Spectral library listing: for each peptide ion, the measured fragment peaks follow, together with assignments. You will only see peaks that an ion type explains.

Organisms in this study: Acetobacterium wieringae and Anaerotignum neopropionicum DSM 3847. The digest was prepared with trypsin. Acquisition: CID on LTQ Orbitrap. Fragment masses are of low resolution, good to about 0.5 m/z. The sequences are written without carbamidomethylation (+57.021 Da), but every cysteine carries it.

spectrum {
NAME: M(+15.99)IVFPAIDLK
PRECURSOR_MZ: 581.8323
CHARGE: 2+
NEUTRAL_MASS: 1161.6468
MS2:
233.14[12%] (a_2)
260.27[6%] (y_2)
261.20[12%] (b_2)
360.31[44%] (b_3)
479.26[3%] (a_4)
656.47[41%] (y_6)
788.48[5%] (b_7)
803.58[90%] (y_7)
884.61[2%] (y_8-H2O)
902.57[100%] (y_8)
903.47[7%] (b_8)
}
Posterior probability: 0.99

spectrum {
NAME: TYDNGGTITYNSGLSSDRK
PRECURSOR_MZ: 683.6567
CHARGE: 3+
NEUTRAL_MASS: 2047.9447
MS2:
237.12[25%] (a_2)
264.99[10%] (b_2)
564.19[5%] (y_10++)
614.63[7%] (y_11++)
650.16[5%] (y_18+++)
671.15[19%] (y_12++)
721.79[17%] (y_13++)
750.17[15%] (y_14++)
778.69[43%] (y_15++)
835.77[55%] (y_16++)
884.32[25%] (y_17-H2O++ or y_17-NH3++)
892.85[100%] (y_17++)
}
Posterior probability: 0.99

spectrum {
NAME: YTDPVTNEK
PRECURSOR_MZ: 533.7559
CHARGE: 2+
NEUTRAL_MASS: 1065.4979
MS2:
362.27[31%] (b_3-H2O)
372.12[8%] (y_3-H2O)
380.23[11%] (b_3)
401.77[9%] (y_7++)
491.51[16%] (y_4)
524.94[59%] (parent-H2O++)
576.50[20%] (b_5)
669.26[6%] (y_6-H2O)
687.34[100%] (y_6)
688.42[8%] (y_6 13C)
802.45[56%] (y_7)
}
Posterior probability: 0.90

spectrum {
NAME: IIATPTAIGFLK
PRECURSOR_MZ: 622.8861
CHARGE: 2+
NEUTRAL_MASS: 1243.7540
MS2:
199.09[6%] (a_2)
227.02[19%] (b_2)
298.03[12%] (b_3)
423.85[8%] (y_8++)
501.00[22%] (y_10-H2O++)
577.15[3%] (y_5)
613.82[100%] (parent-H2O++)
781.43[4%] (b_8)
846.43[55%] (y_8)
947.36[34%] (y_9)
1018.39[90%] (y_10)
}
Posterior probability: 0.99